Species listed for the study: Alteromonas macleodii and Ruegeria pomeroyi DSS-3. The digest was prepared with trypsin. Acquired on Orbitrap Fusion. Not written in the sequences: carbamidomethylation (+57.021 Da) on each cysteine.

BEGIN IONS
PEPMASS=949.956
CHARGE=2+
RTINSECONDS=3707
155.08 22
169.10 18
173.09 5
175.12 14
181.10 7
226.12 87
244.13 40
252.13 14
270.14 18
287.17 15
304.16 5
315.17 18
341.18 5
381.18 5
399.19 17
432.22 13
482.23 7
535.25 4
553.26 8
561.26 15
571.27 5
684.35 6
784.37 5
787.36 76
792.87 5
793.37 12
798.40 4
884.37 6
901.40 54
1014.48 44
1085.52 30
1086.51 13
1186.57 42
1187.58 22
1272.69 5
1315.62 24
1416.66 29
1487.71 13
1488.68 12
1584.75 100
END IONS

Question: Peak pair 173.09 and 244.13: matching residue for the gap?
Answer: It works out to 71.04, which fits alanine (A) (residue mass 71.04).

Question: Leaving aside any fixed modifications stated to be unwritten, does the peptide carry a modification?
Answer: No.

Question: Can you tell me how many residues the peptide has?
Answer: Length: 18 residues.

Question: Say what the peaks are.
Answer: 175.12 (y1), 304.16 (y2), 432.22 (y3), 561.26 (y4), 787.36 (y6), 901.40 (y7), 1014.48 (y8), 1085.52 (y9), 1186.57 (y10), 1315.62 (y11), 1416.66 (y12), 1584.75 (y14), 792.87 (y14++), 173.09 (b2), 244.13 (b3), 315.17 (b4), 884.37 (y7-NH3), 784.37 (y14-NH3++), 155.08 (b2-H2O), 226.12 (b3-H2O), 287.17 (a4), 169.10 (internal AP), 252.13 (internal PAT-H2O), 270.14 (internal PAT), 341.18 (internal TAAP), 399.19 (internal PATE), 571.27 (internal PATETA)

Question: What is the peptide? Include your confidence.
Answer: ATAAPATETALNPEEQER (almost certain)

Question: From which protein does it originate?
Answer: Cytochrome c-type biogenesis protein (SPO1881, Q5LS87, Ruegeria pomeroyi), residues 126 to 143.

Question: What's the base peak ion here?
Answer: The identity of the m/z 1584.75 peak is y14: the last 14 residues (PATETALNPEEQER), charge 1+.

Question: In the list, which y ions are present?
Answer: y1, y2, y3, y4, y6, y7, y8, y9, y10, y11, y12 and y14.

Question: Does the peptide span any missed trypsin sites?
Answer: There are none.